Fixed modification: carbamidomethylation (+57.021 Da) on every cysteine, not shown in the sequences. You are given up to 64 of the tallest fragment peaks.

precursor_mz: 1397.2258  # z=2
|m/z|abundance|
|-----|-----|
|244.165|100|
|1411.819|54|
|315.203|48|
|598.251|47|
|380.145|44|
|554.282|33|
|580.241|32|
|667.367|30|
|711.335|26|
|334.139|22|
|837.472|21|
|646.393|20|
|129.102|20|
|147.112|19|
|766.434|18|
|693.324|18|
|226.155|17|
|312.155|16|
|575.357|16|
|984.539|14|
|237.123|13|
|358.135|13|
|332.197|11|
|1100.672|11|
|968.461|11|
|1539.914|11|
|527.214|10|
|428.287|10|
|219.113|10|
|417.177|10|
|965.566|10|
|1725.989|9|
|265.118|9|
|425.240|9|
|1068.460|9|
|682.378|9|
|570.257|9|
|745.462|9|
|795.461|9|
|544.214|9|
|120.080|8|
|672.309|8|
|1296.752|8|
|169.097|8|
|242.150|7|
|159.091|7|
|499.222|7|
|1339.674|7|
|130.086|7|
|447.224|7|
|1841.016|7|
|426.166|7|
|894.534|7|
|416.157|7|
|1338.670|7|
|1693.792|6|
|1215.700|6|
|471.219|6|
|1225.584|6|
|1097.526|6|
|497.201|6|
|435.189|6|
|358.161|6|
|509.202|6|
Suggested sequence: TYDFAIQNDWKPVDLEIVAFIAPK, probability 0.99
PTMs: none
Elemental formula: C133H197N29O37
Calculated monoisotopic mass: 2792.4425 Da
Bonds covered: 19 of 23
Measured neutral mass: 2792.437 Da
Residues whose order the peaks leave open: T1-Y2, Q7-N8, P12-V13, L15-E16
Fragment matches: [(120.080, "Imm-F"), (129.102, "y1-18"), (130.086, "y1-17"), (147.112, "y1"), (159.091, "Imm-W"), (169.097, "int(AP)"), (219.113, "int(FA)"), (226.155, "y2-18"), (237.123, "a2"), (242.150, "int(IQ)"), (244.165, "y2"), (265.118, "b2"), (312.155, "int(PVD)"), (315.203, "y3"), (332.197, "int(FAI)"), (334.139, "int(DFA)"), (358.135, "int(QND)"), (358.161, "int(DLE)"), (380.145, "b3"), (416.157, "int(NDW)"), (425.240, "int(PVDL)"), (426.166, "int(YDF)"), (428.287, "y4"), (447.224, "int(DFAI)"), (471.219, "int(IQND)"), (497.201, "int(YDFA)"), (499.222, "a4"), (509.202, "b4-18"), (527.214, "b4"), (544.214, "int(QNDW)"), (554.282, "int(PVDLE)"), (570.257, "a5"), (575.357, "y5"), (580.241, "b5-18"), (598.251, "b5"), (646.393, "y6"), (667.367, "int(PVDLEI)"), (693.324, "b6-18"), (711.335, "b6"), (745.462, "y7"), (968.461, "b16(2+)"), (1068.460, "b9"), (1100.672, "y10"), (1215.700, "y11"), (1296.752, "y12-18"), (1411.819, "y13"), (1539.914, "y14"), (1693.792, "b14"), (1725.989, "y15"), (1841.016, "y16")]

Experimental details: Sample from Prevotella intermedia ATCC 25611 = DSM 20706. Conditions of this sample: strain: ATCC 25611; medium: brain-heart infusion and tryptic soy broth with hemin, vitamin K and cysteine; time: 24 h growth. Proteins were subjected to digestion with trypsin. Which instrument? Orbitrap Fusion Lumos.